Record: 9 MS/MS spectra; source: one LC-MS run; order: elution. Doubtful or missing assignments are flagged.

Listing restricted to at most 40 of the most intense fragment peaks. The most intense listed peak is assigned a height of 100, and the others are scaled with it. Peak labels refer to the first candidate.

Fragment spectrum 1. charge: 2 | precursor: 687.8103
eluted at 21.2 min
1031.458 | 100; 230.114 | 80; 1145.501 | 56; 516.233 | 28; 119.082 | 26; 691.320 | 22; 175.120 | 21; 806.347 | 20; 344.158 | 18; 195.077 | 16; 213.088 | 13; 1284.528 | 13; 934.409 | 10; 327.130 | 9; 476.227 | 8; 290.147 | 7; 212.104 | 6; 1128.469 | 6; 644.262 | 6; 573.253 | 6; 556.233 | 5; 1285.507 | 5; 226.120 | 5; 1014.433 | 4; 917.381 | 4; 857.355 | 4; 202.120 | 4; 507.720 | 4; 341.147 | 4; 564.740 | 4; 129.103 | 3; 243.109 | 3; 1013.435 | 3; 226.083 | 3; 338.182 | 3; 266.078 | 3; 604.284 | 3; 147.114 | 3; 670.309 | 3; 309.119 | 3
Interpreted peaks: 175.120: y1 +R; 290.147: y2 +D; 476.227: y3 +W; 604.284: y4 +Q; 691.320: y5 +S; 806.347: y6 +D; 934.409: y7 +Q; 1031.458: y8 +P; 516.233: y8²⁺; 1145.501: y9 +N; 573.253: y9²⁺; 230.114: b2 +TQ; 344.158: b3 +N; 917.381: y7-NH3; 1014.433: y8-NH3; 507.720: y8-NH3²⁺; 1128.469: y9-NH3; 564.740: y9-NH3²⁺; 212.104: b2-H2O; 213.088: b2-NH3; 327.130: b3-NH3; 202.120: a2; 226.120: int PQ; 243.109: int QN; 341.147: int PQD
Best match: TQNPQDSQWDR (0.99)
Share of listed intensity explained: 82%
From protein: Cyclic GMP-AMP synthase (CGAS, Q8N884)
Position in protein: 447-457
Neutral mass: 1373.606 Da
Termini: one end was not made by the enzyme

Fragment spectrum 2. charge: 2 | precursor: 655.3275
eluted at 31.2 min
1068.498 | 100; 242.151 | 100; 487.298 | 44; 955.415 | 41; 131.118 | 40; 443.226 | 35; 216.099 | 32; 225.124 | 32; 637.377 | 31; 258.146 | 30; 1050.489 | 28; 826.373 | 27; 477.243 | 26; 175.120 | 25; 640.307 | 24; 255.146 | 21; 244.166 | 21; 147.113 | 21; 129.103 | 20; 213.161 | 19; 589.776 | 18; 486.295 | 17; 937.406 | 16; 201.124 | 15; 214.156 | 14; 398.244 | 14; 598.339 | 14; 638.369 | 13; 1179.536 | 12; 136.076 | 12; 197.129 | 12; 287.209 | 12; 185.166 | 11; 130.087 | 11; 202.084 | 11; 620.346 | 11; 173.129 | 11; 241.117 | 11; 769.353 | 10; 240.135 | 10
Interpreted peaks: 175.120: y1 +R; 477.243: y4 +SNT; 640.307: y5 +Y; 826.373: y6 +E(+57.02); 955.415: y7 +E; 1068.498: y8 +L; 242.151: b2 +IQ; 937.406: y7-H2O; 1050.489: y8-H2O; 1179.536: y9-NH3; 589.776: y9-H2O²⁺; 225.124: b2-NH3; 214.156: a2; 202.084: int SN; 216.099: int NT; 136.076: immonium Y
Best match: IQLEE(+57.02)YSNTR (0.50); or IQLE(+57.02)EYSNTR (0.25)
These differ only in where the modification sits.
Neutral mass: 1308.640 Da

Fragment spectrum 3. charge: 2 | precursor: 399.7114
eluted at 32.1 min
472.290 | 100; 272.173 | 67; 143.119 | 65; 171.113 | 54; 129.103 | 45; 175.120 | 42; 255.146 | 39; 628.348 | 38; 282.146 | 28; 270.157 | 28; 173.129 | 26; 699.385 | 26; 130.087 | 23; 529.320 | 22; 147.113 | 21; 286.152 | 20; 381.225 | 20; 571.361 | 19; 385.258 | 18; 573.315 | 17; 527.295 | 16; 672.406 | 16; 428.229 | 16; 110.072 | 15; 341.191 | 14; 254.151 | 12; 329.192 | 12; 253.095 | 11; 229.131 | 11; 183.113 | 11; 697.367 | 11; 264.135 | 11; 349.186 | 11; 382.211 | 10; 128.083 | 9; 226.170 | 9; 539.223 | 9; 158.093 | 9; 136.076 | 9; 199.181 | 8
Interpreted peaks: 147.113: y1 +K; 697.367: y7; 349.186: y7²⁺; 539.223: b6; 129.103: y1-H2O; 130.087: y1-NH3; 110.072: immonium H
Best match: TGDHAGIK (0.45)
Neutral mass: 797.408 Da

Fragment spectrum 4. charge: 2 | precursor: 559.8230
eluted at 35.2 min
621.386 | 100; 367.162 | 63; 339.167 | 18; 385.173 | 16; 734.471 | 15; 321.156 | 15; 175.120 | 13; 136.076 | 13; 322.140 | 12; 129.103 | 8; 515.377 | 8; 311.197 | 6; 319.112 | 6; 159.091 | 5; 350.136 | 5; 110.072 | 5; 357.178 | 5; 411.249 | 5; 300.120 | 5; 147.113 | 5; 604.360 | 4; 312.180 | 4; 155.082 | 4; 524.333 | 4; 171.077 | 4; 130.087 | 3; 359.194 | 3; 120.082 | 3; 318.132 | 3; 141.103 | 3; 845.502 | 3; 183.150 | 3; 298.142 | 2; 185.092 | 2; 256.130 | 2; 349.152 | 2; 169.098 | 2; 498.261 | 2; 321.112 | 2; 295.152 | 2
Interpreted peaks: 175.120: y1 +R; 312.180: y2 +H; 411.249: y3 +V; 524.333: y4 +I; 621.386: y5 +P; 311.197: y5²⁺; 734.471: y6 +L; 169.098: b2 +S(-18.01)V; 256.130: b3 +S; 385.173: b4 +E; 498.261: b5 +L; 295.152: y2-NH3; 604.360: y5-NH3; 845.502: y7-H2O; 367.162: b4-H2O; 141.103: a2; 357.178: a4; 110.072: immonium H
Best match: S(-18.01)VSELPIVHR (0.40); or SVSE(-18.01)LPIVHR (0.30); or SVS(-18.01)ELPIVHR (0.15)
These differ only in where the modification sits.
Neutral mass: 1117.631 Da

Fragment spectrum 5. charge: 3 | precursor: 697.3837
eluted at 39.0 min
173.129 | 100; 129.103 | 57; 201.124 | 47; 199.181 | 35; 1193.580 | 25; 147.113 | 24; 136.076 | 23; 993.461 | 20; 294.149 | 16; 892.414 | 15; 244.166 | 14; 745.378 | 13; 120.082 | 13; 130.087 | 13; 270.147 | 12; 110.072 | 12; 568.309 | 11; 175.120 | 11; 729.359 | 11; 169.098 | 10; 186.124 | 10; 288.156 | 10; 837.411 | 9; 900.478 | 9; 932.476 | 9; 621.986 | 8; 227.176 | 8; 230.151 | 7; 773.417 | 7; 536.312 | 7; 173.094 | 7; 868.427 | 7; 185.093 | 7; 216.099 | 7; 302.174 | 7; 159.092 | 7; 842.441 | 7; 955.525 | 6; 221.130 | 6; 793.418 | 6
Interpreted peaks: 147.113: y1 +K; 294.149: y2 +M(+15.99); 837.411: y7; 568.309: y9²⁺ +IK(+57.02); 868.427: y14²⁺; 932.476: y15²⁺ +K; 621.986: y15³⁺; 227.176: b2 +II; 842.441: b14²⁺; 129.103: y1-H2O; 130.087: y1-NH3; 230.151: y2-CH4SO; 536.312: y9-CH4SO²⁺; 900.478: y15-CH4SO²⁺; 199.181: a2
Best match: IIKEEINDIK(+57.02)DTDVIM(+15.99)K (0.40)
Neutral mass: 2089.129 Da

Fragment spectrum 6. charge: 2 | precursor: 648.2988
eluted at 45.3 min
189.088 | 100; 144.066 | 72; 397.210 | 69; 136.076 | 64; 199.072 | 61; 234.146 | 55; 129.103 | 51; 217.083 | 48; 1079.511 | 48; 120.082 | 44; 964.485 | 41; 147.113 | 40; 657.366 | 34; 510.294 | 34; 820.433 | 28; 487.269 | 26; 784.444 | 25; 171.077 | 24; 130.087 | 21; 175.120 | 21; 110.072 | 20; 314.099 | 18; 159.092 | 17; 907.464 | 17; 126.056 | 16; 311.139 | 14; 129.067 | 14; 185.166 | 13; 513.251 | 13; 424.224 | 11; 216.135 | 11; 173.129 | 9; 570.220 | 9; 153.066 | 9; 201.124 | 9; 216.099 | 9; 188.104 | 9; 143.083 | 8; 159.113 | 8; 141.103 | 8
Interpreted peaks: 147.113: y1 +K; 234.146: y2 +S; 397.210: y3 +Y; 510.294: y4 +L; 657.366: y5 +F; 820.433: y6 +Y; 907.464: y7 +S; 964.485: y8 +G; 1079.511: y9 +D; 217.083: b2 +DT; 129.103: y1-H2O; 130.087: y1-NH3; 216.135: y2-H2O; 199.072: b2-H2O; 314.099: b3-H2O; 189.088: a2; 311.139: int YF; 424.224: int YFL; 120.082: immonium F; 136.076: immonium Y
Best match: DTDGSYFLYSK (0.99)
Share of listed intensity explained: 71%
Neutral mass: 1294.583 Da
Termini: one end was not made by the enzyme

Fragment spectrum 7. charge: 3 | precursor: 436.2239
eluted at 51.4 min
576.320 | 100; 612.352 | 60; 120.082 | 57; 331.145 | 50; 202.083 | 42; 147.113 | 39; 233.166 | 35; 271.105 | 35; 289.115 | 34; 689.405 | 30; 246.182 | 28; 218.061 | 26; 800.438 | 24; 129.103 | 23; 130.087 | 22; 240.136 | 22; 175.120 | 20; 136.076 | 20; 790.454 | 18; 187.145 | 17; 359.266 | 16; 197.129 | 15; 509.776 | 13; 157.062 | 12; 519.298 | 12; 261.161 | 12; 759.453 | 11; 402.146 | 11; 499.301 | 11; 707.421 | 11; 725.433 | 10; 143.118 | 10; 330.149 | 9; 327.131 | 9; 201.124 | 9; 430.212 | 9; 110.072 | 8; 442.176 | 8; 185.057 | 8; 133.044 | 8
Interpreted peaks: 147.113: y1 +K; 246.182: y2 +V; 359.266: y3 +L; 519.298: y4 +C(+57.02); 576.320: y5 +G; 689.405: y6 +L; 509.776: y9²⁺ +M(+15.99)VT(-18.01); 202.083: b2 +SN; 289.115: b3 +S; 129.103: y1-H2O; 130.087: y1-NH3; 185.057: b2-NH3; 271.105: b3-H2O; 197.129: int T(-18.01)L; 218.061: int GC(+57.02); 330.149: int M(+15.99)VT(-18.01); 331.145: int LGC(+57.02); 430.212: int GC(+57.02)LV; 133.044: immonium C(cam)
Best match: SNSM(+15.99)VT(-18.01)LGC(+57.02)LVK (0.50); or SNS(-18.01)M(+15.99)VTLGC(+57.02)LVK (0.15)
These differ only in where the modification sits.
Neutral mass: 1305.650 Da

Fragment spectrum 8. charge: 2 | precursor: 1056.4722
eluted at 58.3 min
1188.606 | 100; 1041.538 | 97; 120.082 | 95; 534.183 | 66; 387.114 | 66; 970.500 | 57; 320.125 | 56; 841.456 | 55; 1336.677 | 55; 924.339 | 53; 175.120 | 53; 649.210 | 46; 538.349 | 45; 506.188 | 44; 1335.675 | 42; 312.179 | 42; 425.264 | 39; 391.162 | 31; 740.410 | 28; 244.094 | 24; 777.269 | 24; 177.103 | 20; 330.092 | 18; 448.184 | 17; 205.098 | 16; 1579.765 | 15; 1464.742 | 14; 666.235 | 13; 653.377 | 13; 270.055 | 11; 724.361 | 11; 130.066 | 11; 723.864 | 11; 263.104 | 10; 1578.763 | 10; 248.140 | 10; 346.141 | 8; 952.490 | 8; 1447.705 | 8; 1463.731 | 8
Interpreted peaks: 175.120: y1 +R; 312.179: y2 +H; 425.264: y3 +L; 538.349: y4 +I; 653.377: y5 +D; 740.410: y6 +S; 841.456: y7 +T; 970.500: y8 +E; 1041.538: y9 +A; 1188.606: y10 +F; 1335.675: y11 +F; 1463.731: y12 +Q; 1578.763: y13 +D; 330.092: b2 +C(+39.99)W; 387.114: b3 +G; 534.183: b4 +F; 649.210: b5 +D; 777.269: b6 +Q; 924.339: b7 +F; 952.490: y8-H2O; 723.864: y12-NH3²⁺; 506.188: a4; 177.103: int GF-CO; 205.098: int GF; 244.094: int DQ; 263.104: int FD; 320.125: int GFD; 391.162: int FDQ; 448.184: int GFDQ; 120.082: immonium F; 724.361: y12-NH3²⁺ 13C; 1336.677: y11 13C; 1579.765: y13 13C
Best match: C(+39.99)WGFDQFFAETSDILHR (0.75)
Neutral mass: 2110.930 Da

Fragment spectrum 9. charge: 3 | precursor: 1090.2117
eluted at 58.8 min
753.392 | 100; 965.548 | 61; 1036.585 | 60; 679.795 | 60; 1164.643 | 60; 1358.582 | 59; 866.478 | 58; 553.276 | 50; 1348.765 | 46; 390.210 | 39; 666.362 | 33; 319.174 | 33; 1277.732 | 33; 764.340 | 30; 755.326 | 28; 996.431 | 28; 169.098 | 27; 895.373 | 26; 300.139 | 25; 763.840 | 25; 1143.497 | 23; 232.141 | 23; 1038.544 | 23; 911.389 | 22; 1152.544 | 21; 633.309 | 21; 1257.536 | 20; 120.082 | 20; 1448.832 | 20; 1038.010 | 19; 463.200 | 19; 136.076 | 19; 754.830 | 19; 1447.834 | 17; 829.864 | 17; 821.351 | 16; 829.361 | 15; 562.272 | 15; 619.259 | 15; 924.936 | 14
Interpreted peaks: 232.141: y2 +GR; 319.174: y3 +S; 390.210: y4 +A; 553.276: y5 +Y; 666.362: y6 +L; 753.392: y7 +S; 866.478: y8 +L; 965.548: y9 +V; 1036.585: y10 +A; 1164.643: y11 +Q; 1277.732: y12 +I; 1348.765: y13 +A; 1447.834: y14 +V; 169.098: int PA; 300.139: int PAM; 463.200: int PAMY; 562.272: int PAMYV; 633.309: int PAMYVA; 120.082: immonium F; 136.076: immonium Y; 1448.832: y14 13C
Best match: M(+15.99)TQIMFETFN(+0.98)VPAMYVAIQAVLSLYASGR (0.30); or MTQ(+0.98)IM(+15.99)FETFNVPAMYVAIQAVLSLYASGR (0.30); or M(+15.99)TQ(+0.98)IMFETFNVPAMYVAIQAVLSLYASGR (0.10); or MTQ(+0.98)IMFETFNVPAM(+15.99)YVAIQAVLSLYASGR (0.10)
These differ only in where the modification sits.
Neutral mass: 3267.613 Da

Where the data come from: The origin of the sample is Homo sapiens. Digestion enzyme: trypsin. Run on Q Exactive, fragmented with HCD.